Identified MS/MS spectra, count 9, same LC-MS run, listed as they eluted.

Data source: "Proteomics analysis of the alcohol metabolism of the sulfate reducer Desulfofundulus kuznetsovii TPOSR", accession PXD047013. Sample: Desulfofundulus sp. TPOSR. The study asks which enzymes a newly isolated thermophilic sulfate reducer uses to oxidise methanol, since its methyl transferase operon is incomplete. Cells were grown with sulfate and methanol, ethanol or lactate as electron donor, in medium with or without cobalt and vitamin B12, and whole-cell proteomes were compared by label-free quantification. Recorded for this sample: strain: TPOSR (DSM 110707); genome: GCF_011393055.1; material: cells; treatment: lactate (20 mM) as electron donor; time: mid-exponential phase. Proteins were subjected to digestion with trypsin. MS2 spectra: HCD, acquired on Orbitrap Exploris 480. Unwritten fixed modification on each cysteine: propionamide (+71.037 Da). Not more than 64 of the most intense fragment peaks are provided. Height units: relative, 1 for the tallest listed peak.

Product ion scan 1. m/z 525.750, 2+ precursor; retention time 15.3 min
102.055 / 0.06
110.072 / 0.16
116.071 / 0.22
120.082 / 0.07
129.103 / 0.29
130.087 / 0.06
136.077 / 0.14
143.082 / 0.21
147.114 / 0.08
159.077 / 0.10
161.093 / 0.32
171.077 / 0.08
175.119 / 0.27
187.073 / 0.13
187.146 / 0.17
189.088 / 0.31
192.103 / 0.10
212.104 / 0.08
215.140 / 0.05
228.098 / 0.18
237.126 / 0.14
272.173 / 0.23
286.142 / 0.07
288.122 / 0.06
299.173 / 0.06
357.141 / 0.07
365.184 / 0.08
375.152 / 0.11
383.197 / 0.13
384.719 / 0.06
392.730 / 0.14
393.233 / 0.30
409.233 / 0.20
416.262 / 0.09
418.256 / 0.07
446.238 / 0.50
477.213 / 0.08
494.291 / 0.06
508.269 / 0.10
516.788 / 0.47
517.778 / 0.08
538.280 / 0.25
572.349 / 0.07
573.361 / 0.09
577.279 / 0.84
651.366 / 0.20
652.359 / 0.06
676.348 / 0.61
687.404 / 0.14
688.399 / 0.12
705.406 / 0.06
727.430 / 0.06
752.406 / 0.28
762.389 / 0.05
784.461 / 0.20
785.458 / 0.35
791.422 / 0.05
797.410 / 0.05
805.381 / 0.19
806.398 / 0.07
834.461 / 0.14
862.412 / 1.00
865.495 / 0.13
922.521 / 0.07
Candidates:
* STGEVMGVDR [confident, 99%]
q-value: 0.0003 | Protein match: Carbamoyl phosphate synthase large chain (carB, A0A1M6J1Q2)
Peak identities:
imm(E)	102.06
a2	161.09
b2-18	171.08
y1	175.12
b2	189.09
b3-18	228.10
internal-GEV	286.14
internal-TGE	288.12
b4-18	357.14
b4	375.15
y4	446.24
y5	577.28
y6	676.35
y8	862.41
Apparently also in the isolation window: QGLTLEHPR/2 at m/z 525.79, with y2 272.17, b3 299.17, y3 409.23, y6 752.41, y7 865.50

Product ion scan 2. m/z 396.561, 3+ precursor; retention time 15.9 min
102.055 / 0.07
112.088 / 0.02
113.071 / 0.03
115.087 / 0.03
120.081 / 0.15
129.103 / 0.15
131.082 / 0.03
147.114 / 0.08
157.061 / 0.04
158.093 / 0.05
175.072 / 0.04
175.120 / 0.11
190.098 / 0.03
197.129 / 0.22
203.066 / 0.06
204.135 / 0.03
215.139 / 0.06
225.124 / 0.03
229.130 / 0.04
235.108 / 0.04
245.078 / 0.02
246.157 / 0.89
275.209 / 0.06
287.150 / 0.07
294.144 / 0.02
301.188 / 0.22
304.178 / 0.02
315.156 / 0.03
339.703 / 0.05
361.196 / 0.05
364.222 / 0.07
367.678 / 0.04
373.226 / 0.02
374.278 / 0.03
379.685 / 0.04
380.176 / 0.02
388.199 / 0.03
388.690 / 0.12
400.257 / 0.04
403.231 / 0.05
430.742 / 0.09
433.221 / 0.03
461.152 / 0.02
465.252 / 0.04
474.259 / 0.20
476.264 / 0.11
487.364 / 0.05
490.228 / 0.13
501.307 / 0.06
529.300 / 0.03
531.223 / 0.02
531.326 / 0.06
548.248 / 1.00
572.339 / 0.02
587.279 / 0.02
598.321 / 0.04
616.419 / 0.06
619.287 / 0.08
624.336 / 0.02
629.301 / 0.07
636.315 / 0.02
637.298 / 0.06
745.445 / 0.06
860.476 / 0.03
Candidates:
* KSALESASLPGK [fairly confident, 90%]
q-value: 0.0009 | Protein match: DNA gyrase subunit B (gyrB, A0A1M6D121)
Peak identities:
imm(E)	102.06
y1-18	129.10
y1	147.11
y2	204.14
y3	301.19
b4	400.26
y5	501.31
b5	529.30
y6	572.34
b6-18	598.32
Apparently also in the isolation window: ELSDEELVKK/3 at m/z 397.22, with y2 275.21, y3 374.28, y4 487.36, y6 745.45, y7 860.48

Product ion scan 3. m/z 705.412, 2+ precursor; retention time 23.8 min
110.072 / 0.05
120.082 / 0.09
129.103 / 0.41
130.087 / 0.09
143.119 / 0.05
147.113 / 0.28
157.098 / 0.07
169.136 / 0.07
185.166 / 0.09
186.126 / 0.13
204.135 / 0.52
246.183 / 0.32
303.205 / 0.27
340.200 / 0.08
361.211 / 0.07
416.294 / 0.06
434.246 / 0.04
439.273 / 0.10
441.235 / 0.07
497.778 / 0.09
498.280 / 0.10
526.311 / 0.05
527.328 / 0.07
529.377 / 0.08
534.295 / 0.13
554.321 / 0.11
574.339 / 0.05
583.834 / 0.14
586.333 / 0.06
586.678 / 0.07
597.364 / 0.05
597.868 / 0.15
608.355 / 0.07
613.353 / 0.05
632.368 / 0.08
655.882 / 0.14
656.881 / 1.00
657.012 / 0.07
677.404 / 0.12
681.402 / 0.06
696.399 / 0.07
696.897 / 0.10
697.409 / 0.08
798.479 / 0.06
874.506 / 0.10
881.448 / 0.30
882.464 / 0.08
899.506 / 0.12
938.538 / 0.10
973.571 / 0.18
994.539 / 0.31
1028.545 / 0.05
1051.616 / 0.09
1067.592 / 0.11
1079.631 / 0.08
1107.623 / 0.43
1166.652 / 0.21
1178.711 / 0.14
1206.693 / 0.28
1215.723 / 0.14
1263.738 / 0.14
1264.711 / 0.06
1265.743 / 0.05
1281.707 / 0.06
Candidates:
* VGAEVRPGDILVGK [confident, 99%]
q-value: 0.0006
Peak identities:
a2	129.10
y1-17	130.09
y1	147.11
b2	157.10
y2-18	186.13
y2	204.14
y3	303.21
y4	416.29
b9^2+	441.24
b10^2+	497.78
b10^2+ isotope	498.28
y10^2+	527.33
y5	529.38
b11^2+	554.32
b13^2+	632.37
y13^2+	655.88
precursor-18^2+	696.40
precursor-17^2+	696.90
y8	798.48
b9	881.45
b10	994.54
a11	1079.63
b11	1107.62
b12	1206.69
b13	1263.74

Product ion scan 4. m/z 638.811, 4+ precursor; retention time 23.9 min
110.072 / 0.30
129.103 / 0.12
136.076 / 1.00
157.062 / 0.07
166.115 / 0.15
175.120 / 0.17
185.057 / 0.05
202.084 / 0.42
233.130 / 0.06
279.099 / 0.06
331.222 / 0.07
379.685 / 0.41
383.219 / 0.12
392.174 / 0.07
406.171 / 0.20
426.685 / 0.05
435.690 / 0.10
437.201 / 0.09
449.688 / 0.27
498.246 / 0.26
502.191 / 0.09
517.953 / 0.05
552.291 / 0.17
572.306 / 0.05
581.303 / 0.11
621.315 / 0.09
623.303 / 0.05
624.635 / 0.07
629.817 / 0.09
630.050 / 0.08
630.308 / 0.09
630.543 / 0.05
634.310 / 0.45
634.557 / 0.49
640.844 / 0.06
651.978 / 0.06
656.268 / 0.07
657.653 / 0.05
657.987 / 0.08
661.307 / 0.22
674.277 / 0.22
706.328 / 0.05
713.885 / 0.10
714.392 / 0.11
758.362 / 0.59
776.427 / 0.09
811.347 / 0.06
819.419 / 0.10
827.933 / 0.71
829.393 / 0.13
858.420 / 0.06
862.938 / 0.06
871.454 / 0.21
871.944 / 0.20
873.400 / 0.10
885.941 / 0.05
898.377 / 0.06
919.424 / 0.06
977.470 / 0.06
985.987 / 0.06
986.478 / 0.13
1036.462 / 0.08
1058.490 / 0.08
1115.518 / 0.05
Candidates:
* RDDDATHSPMFHQVEGLAVDRR [fairly confident, 90%]
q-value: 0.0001 | Protein match: Phenylalanine--tRNA ligase alpha subunit (pheS, A0A1M6F6U9)
Peak identities:
imm(H)	110.07
y2^2+	166.12
y1	175.12
y2	331.22
b7^2+	406.17
b8^2+	449.69
b4	502.19
y14^3+	552.29
y15^3+	581.30
precursor-18^4+	634.31
precursor-17^4+	634.56
b6-18	656.27
b6	674.28
y12^2+	713.89
y12^2+ isotope	714.39
b7	811.35
y14-17^2+	819.42
y14^2+	827.93
y15-17^2+	862.94
y15^2+	871.45
b8	898.38
Apparently also in the isolation window: SNLGLTHHMFGRDHAGVGTYYDPYDAHR/5 at m/z 638.30, with b2 202.08, y3 383.22, y4 498.25, y5 661.31, y6 758.36, y8 1036.46

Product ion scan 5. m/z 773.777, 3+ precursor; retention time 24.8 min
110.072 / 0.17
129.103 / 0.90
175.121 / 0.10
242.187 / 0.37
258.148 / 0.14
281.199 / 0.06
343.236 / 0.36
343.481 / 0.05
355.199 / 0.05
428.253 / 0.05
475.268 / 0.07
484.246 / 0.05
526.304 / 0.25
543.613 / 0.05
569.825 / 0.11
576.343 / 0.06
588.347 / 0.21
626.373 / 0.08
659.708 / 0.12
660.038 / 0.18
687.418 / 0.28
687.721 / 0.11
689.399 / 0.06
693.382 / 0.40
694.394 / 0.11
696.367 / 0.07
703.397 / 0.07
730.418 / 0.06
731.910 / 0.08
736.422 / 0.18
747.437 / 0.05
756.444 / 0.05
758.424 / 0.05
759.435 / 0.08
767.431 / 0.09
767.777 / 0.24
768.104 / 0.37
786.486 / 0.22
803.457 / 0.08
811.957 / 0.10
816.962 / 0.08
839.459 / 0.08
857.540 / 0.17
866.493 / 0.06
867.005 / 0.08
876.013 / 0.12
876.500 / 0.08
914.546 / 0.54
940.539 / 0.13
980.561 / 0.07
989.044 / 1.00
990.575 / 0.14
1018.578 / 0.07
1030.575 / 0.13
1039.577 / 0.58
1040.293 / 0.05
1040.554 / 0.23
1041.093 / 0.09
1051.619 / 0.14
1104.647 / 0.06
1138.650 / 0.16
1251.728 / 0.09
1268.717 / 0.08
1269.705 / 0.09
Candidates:
* IKTPEKELEISHGAVVLATGAR [confident, 99%]
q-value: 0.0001 | Protein match: NADPH-dependent glutamate synthase beta chain (SAMN02745219_00786, A0A1M6CWT1)
Peak identities:
imm(H)	110.07
y1	175.12
b2	242.19
internal-EK	258.15
b3	343.24
internal-PEK	355.20
y5	475.27
internal-PEKE	484.25
y11^2+	526.30
y12^2+	569.83
y6	588.35
y13^2+	626.37
y19^3+	659.71
y19^3+ isotope	660.04
y7	687.42
y20^3+	693.38
b12-18^2+	694.39
b12^2+	703.40
b13^2+	731.91
y15^2+	747.44
b14-18^2+	758.42
b14^2+	767.43
precursor-18^3+	767.78
precursor-17^3+	768.10
y8	786.49
y16-17^2+	803.46
y16^2+	811.96
b15^2+	816.96
y9	857.54
b16^2+	866.49
y17-18^2+	867.01
y17^2+	876.01
y10	914.55
y18^2+	940.54
y19^2+	989.04
y20-18^2+	1030.58
y20^2+	1039.58
y11	1051.62
y12	1138.65
y13	1251.73
b11	1268.72

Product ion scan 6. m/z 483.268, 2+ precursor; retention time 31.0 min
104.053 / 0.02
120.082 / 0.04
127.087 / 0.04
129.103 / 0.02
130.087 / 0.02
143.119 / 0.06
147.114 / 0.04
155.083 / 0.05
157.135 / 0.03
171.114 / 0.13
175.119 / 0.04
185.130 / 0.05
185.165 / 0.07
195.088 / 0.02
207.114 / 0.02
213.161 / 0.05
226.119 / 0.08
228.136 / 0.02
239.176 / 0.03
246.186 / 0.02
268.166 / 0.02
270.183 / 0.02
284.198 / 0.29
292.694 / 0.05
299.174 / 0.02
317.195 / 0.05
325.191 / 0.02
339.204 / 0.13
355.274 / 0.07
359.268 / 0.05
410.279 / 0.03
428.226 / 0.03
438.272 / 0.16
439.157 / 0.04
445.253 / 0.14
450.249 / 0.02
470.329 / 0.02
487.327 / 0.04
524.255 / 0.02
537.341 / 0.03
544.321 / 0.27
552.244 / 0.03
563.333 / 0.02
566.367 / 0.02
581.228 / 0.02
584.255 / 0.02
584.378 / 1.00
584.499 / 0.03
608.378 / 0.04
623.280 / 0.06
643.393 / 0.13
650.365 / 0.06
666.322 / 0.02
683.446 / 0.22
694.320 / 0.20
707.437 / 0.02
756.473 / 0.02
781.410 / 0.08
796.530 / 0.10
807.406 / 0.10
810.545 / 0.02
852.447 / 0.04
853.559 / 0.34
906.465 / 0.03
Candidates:
* LAMSIFQR [fairly confident, 90%]
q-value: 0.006 | Protein match: DUF3883 domain-containing protein (GFC01_12355, A0A6N7ISX4)
Peak identities:
imm(M)	104.05
imm(F)	120.08
a2	157.14
y1	175.12
b2	185.13
y3	450.25
y4	563.33
y5	650.37
y6	781.41
y7	852.45
Apparently also in the isolation window: LGLVPQLVK/2 at m/z 483.82, with y1 147.11, b2 171.11, b3 284.20, y3 359.27, y4 487.33, y5 584.38, b6 608.38, y6 683.45, y7 796.53, y8 853.56

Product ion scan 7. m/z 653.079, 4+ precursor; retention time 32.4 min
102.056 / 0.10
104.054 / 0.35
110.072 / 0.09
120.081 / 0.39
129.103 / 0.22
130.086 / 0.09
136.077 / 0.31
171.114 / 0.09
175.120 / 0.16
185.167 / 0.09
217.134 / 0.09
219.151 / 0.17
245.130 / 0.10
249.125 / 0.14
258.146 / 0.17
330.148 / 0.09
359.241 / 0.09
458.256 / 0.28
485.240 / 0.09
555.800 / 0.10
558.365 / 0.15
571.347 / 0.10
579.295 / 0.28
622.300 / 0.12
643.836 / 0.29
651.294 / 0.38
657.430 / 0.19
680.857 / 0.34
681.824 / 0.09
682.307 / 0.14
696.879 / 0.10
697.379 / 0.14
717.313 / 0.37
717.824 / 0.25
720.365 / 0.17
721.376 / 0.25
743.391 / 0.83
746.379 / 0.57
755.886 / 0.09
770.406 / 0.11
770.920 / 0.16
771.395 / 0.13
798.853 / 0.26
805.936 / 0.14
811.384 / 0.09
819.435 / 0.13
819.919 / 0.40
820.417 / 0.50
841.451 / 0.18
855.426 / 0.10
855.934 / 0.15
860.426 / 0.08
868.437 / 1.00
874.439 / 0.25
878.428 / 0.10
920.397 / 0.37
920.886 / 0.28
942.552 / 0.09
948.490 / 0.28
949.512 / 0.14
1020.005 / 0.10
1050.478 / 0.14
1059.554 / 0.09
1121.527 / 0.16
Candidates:
* RAMVIGDMPFMSYHISREEALR [fairly confident, 90%]
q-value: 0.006 | Protein match: 3-methyl-2-oxobutanoate hydroxymethyltransferase (panB, A0A1M6DZG1)
Peak identities:
imm(E)	102.06
imm(M)	104.05
imm(H)	110.07
imm(F)	120.08
imm(Y)	136.08
internal-IG	171.11
y1	175.12
internal-PF-28	217.13
internal-PF	245.13
y3	359.24
b4	458.26
y9^2+	555.80
b5	571.35
y14^3+	579.30
y11^2+	680.86
b7	743.39
y12^2+	746.38
y13-17^2+	811.38
y13^2+	819.92
y13^2+ isotope	820.42
y14^2+	868.44
b8	874.44
y17^2+	1020.01

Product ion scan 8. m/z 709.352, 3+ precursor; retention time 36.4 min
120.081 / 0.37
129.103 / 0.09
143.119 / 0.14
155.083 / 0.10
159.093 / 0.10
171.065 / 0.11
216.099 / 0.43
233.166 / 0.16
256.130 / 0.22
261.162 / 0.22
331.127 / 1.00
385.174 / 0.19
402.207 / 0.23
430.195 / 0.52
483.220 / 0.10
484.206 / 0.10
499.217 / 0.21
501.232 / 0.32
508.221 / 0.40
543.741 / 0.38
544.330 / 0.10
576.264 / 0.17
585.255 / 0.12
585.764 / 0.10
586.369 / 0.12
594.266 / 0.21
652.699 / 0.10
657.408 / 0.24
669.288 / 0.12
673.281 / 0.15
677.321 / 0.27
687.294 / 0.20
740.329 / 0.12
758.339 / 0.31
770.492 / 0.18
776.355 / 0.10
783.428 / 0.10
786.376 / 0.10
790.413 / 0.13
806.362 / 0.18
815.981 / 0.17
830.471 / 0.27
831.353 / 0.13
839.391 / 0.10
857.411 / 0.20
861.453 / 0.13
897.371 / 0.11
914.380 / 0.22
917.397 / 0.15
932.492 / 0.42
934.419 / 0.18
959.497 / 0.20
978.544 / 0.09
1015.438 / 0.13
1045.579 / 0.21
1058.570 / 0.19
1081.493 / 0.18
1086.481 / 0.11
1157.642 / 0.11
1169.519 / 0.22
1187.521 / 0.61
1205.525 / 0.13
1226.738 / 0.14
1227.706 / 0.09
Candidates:
* KAGYEQIAAIFQETADNEK [fairly confident, 90%]
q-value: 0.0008 | Protein match: Rubrerythrin (SAMN02745219_03239, A0A1M6LTK3)
Peak identities:
imm(F)	120.08
y1-18	129.10
b4-18	402.21
internal-QETA	430.20
y5	576.26
b6	677.32
b7	790.41
y7	806.36
b8	861.45
y8-17	917.40
b9	932.49
y8	934.42
b10	1045.58
y9	1081.49

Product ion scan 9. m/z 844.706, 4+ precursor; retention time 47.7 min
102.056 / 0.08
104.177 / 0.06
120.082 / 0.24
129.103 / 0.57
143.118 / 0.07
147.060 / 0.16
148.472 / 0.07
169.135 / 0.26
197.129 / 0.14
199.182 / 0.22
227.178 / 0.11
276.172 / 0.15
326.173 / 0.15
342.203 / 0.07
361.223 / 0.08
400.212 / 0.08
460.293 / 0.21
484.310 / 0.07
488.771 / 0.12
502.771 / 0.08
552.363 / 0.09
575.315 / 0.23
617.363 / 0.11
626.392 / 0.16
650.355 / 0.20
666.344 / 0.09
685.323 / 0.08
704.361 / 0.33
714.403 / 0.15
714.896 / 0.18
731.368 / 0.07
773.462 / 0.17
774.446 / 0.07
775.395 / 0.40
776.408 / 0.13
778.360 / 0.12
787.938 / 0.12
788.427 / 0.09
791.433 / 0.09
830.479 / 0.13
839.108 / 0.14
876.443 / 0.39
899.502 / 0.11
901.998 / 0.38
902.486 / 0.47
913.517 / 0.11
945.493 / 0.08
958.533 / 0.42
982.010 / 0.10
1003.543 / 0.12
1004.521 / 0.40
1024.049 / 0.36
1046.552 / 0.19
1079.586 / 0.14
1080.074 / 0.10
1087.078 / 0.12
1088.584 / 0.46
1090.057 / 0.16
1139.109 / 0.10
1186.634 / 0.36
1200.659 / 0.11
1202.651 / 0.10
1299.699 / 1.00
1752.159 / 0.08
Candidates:
* LLKEAAFGCPVEMLDLFKPGVGITAEDVVSR [confident, 99%]
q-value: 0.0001 | Protein match: 2-oxoglutarate ferredoxin oxidoreductase subunit alpha (SAMN02745219_02100, A0A1M6HUB1)
Peak identities:
imm(E)	102.06
imm(F)	120.08
b3-18^2+	169.14
internal-PV	197.13
a2	199.18
b2	227.18
internal-FK	276.17
internal-PVE	326.17
internal-LDL	342.20
y3	361.22
y4	460.29
b4	484.31
b9^2+	502.77
y5	575.32
b6	626.39
y13^2+	650.36
internal-PVEMLD	685.32
y6	704.36
y14^2+	714.40
b7	773.46
y7	775.40
y15^2+	787.94
y22^3+	791.43
b8	830.48
y8	876.44
y17^2+	902.00
y18^2+	958.53
b9	1004.52
y19^2+	1024.05
y10	1046.55
y20-18^2+	1079.59
y20-17^2+	1080.07
y20^2+	1088.58
y22^2+	1186.63
b11	1200.66
y12	1202.65
y13	1299.70